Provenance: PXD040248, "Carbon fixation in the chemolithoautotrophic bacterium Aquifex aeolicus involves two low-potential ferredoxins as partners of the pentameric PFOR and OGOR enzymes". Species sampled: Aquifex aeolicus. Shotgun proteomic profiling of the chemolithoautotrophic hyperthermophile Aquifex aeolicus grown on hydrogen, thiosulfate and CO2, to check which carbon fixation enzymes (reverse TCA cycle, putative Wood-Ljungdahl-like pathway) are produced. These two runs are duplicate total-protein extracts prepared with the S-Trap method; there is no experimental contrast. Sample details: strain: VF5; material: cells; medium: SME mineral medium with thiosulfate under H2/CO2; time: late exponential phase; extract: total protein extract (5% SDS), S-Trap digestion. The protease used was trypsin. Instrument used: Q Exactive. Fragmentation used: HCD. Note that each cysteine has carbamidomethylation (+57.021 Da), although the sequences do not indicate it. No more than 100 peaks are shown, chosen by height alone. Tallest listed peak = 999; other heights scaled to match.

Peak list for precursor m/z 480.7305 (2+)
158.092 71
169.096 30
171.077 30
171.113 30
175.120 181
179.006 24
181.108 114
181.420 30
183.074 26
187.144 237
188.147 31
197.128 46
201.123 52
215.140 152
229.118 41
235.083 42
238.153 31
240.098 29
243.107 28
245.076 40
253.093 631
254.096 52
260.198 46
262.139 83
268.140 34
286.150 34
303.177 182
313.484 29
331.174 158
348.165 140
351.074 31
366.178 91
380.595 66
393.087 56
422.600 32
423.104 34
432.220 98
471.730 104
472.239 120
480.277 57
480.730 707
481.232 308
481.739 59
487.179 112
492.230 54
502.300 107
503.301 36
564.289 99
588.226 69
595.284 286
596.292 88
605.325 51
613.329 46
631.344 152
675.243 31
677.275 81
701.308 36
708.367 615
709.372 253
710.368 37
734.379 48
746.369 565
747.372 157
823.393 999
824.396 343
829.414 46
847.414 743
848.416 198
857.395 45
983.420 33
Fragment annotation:
175.120	y1
303.177	y3
432.220	y4
595.284	y5
708.367	y6
823.393	y7
253.093	b2
366.178	b3
158.092	y1-NH3
286.150	y3-NH3
235.083	b2-H2O
348.165	b3-H2O
471.730	p-H2O++
480.730	p++
201.123	int(DL-CO)
229.118	int(DL)
254.096	b2 isotope
481.232	p++ isotope
596.292	y5 isotope
709.372	y6 isotope
824.396	y7 isotope
Candidate: HDLYEGAR 0.99
Molecular formula: C41H61N13O14
Monoisotopic mass: 959.4461 Da
Mass error: +0.4 ppm
Intensity explained: 55%
Backbone bonds with an ion: 6 of 7
Protein: Phosphate import ATP-binding protein PstB (pstB, O67154)
Location: 58-65
Species: Aquifex aeolicus
Cleavage: one end was not made by the enzyme
Residues whose order the peaks leave open: G6-A7